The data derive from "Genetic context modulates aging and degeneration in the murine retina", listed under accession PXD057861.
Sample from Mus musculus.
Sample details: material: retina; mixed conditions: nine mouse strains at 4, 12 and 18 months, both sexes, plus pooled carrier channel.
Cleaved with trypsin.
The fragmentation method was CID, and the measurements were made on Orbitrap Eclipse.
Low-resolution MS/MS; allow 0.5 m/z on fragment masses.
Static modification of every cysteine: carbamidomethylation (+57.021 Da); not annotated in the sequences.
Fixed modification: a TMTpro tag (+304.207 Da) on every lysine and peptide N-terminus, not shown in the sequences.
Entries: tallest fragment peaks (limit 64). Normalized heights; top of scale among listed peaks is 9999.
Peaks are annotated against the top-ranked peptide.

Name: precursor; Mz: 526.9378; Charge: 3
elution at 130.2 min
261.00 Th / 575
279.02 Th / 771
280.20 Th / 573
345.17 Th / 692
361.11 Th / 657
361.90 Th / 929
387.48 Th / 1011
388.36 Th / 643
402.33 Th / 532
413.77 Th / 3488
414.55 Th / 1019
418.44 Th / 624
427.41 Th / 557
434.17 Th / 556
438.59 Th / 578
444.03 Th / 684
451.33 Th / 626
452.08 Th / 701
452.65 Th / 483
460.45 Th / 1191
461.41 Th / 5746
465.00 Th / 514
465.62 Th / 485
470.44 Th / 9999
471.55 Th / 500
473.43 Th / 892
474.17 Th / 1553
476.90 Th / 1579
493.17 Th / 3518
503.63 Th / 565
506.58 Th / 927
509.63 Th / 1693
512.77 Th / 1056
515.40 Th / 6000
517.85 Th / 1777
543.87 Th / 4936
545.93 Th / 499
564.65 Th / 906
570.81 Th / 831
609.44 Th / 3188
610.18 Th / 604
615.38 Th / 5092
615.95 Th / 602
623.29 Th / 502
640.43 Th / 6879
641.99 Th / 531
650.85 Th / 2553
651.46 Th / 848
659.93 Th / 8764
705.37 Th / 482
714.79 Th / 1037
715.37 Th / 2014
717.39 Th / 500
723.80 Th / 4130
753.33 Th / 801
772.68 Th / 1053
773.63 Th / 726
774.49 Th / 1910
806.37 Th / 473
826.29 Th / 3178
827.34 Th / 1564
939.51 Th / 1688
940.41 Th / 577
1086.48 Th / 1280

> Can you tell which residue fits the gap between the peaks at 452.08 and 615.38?
It works out to 163.30, which fits tyrosine (Y) (residue mass 163.06).

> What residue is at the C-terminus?
N = asparagine.

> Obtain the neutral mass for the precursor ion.
Taking the proton mass 1.00728 off the m/z and then multiplying by 3 gives 1577.792 Da.

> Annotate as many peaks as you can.
261.00 = y2 +QN; 361.90 = y3 +T; 493.17 = y4 +M; 640.43 = y5 +F; 753.33 = y6 +L; 452.08 = b1 +F; 615.38 = b2 +Y; 826.29 = b4 +PN; 413.77 = b4 2+; 939.51 = b5 +L; 470.44 = b5 2+; 1086.48 = b6 +F; 543.87 = b6 2+; 609.44 = b7 2+ +M; 659.93 = b8 2+ +T; 723.80 = b9 2+ +Q; 345.17 = y3-NH3; 461.41 = b5-H2O 2+; 650.85 = b8-H2O 2+; 714.79 = b9-H2O 2+; 827.34 = b4 M+1; 940.41 = b5 M+1

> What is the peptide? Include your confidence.
#1 FYPNLFMTQN - confident, 99%

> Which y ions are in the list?
y2, y3, y4, y5 and y6.